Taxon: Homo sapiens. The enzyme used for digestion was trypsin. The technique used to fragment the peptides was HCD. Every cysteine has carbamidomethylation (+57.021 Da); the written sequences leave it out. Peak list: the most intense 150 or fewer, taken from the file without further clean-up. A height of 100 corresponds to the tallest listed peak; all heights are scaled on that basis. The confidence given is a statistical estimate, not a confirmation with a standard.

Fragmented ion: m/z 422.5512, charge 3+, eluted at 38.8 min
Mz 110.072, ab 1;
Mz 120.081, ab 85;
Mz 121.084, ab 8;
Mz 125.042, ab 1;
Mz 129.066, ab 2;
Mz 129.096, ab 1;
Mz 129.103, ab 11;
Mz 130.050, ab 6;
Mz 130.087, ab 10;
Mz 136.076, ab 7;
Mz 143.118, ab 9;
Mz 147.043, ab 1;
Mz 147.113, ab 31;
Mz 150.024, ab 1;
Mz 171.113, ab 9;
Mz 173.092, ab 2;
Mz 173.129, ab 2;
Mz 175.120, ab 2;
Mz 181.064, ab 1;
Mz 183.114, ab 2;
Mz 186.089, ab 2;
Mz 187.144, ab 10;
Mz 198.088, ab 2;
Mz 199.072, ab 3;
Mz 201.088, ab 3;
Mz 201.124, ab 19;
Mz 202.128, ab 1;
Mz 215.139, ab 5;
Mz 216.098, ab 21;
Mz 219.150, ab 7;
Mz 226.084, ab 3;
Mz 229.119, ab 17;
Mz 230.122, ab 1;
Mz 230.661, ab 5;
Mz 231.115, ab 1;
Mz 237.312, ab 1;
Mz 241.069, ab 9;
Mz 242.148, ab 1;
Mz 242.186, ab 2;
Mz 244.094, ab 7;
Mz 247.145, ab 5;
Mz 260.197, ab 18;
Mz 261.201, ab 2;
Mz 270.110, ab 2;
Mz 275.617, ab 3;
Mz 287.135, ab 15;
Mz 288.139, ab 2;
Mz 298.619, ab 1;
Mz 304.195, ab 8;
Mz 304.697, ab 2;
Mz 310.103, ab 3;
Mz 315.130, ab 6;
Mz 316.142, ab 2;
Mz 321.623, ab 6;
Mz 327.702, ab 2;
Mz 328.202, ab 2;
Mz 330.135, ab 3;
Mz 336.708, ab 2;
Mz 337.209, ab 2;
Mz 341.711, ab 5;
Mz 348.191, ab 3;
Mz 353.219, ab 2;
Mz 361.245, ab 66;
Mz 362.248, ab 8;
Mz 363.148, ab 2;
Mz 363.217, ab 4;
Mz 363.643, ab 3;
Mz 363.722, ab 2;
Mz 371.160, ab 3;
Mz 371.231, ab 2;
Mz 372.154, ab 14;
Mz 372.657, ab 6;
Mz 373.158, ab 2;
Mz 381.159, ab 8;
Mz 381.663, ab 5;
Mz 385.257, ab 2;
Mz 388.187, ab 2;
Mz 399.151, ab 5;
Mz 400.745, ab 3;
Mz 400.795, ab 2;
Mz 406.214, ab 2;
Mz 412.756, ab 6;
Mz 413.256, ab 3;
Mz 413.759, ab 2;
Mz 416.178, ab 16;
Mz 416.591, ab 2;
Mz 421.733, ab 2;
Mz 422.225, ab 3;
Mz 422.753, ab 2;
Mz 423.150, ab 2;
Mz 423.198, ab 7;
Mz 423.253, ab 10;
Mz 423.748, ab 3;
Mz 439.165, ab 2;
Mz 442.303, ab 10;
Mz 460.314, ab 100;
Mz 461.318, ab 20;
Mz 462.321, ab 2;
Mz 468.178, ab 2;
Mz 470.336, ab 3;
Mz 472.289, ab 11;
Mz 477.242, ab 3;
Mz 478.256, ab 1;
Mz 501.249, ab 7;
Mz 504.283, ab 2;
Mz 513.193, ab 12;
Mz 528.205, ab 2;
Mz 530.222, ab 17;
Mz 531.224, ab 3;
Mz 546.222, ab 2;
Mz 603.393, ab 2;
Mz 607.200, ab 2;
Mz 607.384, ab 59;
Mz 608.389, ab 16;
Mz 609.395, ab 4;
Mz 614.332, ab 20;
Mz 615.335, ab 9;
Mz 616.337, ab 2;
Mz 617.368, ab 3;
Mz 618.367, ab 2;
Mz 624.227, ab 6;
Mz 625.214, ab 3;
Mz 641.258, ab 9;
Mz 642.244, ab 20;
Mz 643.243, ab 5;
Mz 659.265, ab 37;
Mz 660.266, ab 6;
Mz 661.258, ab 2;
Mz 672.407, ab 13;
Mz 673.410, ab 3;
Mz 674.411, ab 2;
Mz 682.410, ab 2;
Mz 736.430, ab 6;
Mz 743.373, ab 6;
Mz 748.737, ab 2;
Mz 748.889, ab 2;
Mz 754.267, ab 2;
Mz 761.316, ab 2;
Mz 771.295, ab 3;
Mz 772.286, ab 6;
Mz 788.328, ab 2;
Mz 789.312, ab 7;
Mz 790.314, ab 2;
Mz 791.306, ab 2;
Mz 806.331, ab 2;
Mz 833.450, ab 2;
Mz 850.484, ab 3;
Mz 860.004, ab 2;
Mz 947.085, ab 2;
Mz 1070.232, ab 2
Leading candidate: TNAENEFVTIK - favoured or [+43.0058]-TAAENEFVTLK - outside chance
Neutral mass: 1264.632 Da
Interpreted peaks for the leading candidate:
147.113  y1
260.197  y2
361.245  y3
460.314  y4
230.661  y4 2+
607.384  y5
304.195  y5 2+
736.430  y6
216.098  b2
287.135  b3
416.178  b4
530.222  b5
659.265  b6
806.331  b7
129.103  y1-H2O
130.087  y1-NH3
242.186  y2-H2O
442.303  y4-H2O
833.450  y7-NH3
198.088  b2-H2O
199.072  b2-NH3
270.110  b3-NH3
399.151  b4-NH3
513.193  b5-NH3
641.258  b6-H2O
642.244  b6-NH3
788.328  b7-H2O
789.312  b7-NH3
173.092  internal-AE-CO
173.129  internal-VT-CO
183.114  internal-VT-H2O
186.089  internal-NA
187.144  internal-TI-CO
201.088  internal-AE
201.124  internal-VT
215.139  internal-TI
219.150  internal-FV-CO
226.084  internal-EN-H2O
244.094  internal-EN
247.145  internal-FV
315.130  internal-NAE
348.191  internal-FVT
120.081  imm. F
121.084  imm. F 13C
202.128  internal-VT 13C
261.201  y2 13C
288.139  b3 13C
304.697  y5 2+ 13C
362.248  y3 13C
461.318  y4 13C
462.321  y4 13C2
531.224  b5 13C
608.389  y5 13C
609.395  y5 13C2
643.243  b6-NH3 13C
660.266  b6 13C
790.314  b7-NH3 13C